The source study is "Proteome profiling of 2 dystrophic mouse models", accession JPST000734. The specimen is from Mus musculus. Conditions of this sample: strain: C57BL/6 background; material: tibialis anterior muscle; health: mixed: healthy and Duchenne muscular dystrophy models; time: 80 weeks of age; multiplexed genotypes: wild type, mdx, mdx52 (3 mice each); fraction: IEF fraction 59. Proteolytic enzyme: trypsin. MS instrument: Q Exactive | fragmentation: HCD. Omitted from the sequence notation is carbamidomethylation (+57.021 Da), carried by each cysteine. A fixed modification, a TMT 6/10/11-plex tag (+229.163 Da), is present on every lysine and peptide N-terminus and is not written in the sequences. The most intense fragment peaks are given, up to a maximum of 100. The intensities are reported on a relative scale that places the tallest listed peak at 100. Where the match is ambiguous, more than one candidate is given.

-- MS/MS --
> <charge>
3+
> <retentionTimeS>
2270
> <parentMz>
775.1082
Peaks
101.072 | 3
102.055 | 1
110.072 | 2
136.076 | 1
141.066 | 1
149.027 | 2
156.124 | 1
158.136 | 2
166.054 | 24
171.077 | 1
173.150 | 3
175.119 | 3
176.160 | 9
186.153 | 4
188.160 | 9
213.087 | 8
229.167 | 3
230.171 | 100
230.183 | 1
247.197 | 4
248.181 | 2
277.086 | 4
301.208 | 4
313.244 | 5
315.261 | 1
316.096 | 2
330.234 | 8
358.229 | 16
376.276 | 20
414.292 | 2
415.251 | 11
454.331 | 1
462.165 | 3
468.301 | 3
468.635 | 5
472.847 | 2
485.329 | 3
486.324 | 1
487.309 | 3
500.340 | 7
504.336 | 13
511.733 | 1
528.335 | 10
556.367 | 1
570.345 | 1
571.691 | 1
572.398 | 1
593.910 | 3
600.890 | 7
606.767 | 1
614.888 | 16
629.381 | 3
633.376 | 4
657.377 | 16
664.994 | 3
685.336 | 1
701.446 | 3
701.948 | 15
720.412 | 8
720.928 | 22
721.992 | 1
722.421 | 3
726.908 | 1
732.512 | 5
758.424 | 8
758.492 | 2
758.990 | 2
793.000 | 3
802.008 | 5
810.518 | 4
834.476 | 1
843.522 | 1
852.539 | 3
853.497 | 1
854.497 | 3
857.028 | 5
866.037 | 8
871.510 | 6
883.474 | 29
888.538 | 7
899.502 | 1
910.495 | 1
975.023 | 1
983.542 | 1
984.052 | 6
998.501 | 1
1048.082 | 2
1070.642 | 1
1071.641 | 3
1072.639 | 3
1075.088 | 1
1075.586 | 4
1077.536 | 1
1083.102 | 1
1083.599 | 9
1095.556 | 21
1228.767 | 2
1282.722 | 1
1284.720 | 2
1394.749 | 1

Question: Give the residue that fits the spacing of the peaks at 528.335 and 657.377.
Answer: Peak-to-peak difference 129.042; matches glutamate (E), residue mass 129.043.

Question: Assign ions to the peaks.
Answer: y1 +K at 376.276 | y2 +Q at 504.336 | y3 +E at 633.376 | y4 +S at 720.412 | y5 +Y at 883.474 | y6 +D at 998.501 | y7 +P at 1095.556 | y8++ +K at 726.908 | y13++ at 983.542 | b1 +Q at 358.229 | b2 +G at 415.251 | b3 +L at 528.335 | b4 +E at 657.377 | b5 +T at 758.424 | b6 +L at 871.510 | b7 +K at 1228.767 | b7++ at 614.888 | b9++ +PD at 720.928 | b12++ +YSE at 910.495 | y2-H2O at 486.324 | y2-NH3 at 487.309 | y7-H2O at 1077.536 | b6-H2O at 853.497 | a1 at 330.234 | a3 at 500.340 | a4 at 629.381 | int(PD) at 213.087 | int(KPD) at 570.345 | int(TLK) at 572.398 | int(ETLK) at 701.446 | imm Q at 101.072 | imm E at 102.055 | imm Y at 136.076 | tag ion at 230.171

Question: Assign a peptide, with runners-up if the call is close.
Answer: QGLETLKPDYSEQK
P(correct): 99%
Runners-up: n/a

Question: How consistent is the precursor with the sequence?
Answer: With a calculated m/z of 775.1086, the error comes to -0.5 ppm.

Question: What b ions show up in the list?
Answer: b1, b2, b3, b4, b5, b6, b7, b9 and b12.